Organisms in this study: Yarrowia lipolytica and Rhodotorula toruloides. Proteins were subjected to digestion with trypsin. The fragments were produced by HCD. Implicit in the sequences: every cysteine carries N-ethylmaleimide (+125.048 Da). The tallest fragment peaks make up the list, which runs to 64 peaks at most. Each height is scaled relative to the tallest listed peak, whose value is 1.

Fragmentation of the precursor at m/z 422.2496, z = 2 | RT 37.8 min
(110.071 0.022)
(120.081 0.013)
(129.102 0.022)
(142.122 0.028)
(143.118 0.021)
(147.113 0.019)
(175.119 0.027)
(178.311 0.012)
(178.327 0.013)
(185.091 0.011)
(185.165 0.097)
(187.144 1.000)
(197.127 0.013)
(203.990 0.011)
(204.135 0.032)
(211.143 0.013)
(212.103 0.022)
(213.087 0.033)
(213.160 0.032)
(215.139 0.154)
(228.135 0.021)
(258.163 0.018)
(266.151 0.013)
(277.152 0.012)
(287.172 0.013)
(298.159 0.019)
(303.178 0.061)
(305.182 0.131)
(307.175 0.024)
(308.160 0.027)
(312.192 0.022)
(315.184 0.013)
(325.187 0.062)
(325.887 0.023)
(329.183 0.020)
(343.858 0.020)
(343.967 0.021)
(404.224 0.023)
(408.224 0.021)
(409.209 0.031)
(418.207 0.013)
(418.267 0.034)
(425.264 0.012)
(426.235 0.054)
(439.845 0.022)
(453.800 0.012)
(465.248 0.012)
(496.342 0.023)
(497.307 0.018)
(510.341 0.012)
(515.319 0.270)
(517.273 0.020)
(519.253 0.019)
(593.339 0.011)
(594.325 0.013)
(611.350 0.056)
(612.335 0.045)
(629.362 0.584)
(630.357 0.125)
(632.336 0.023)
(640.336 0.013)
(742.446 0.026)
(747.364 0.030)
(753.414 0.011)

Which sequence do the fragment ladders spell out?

For precursor m/z 422.2496 and charge 2+: neutral mass 842.485 Da.

Reading the y ions from the C-terminus, with water plus a proton (19.018) as the start:
y1 147.113: +128.095 = K
y2 204.135: +57.022 = G
y3 305.182: +101.047 = T
y4 418.267: +113.085 = L/I
y5 515.319: +97.052 = P
y6 629.362: +114.043 = N
y7 742.446: +113.084 = L/I
Gap between the last y ion and the whole peptide (MH+): 101.05 = T

b series | from N-terminus | start H+ (1.007):
b2 215.139: +214.132 = a gap that fits L/I + T (order open)
b3 329.183: +114.044 = N
b4 426.235: +97.052 = P

The spectrum matches TINPLTGK, whose calculated mass is 842.486 Da. These steps cannot tell L from I.

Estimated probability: 99%
Peak identities:
mz,ion
129.102,y1-H2O
147.113,y1
187.144,a2
197.127,b2-H2O
204.135,y2
211.143,internal-PL
212.103,internal-NP
215.139,b2
228.135,internal-IN
258.163,y5²⁺
287.172,y3-H2O
305.182,y3
312.192,internal-PLT
315.184,y6²⁺
325.187,internal-INP
329.183,b3
408.224,b4-H2O
409.209,b4-NH3
418.267,y4
426.235,b4
497.307,y5-H2O
515.319,y5
611.350,y6-H2O
612.335,y6-NH3
629.362,y6
742.446,y7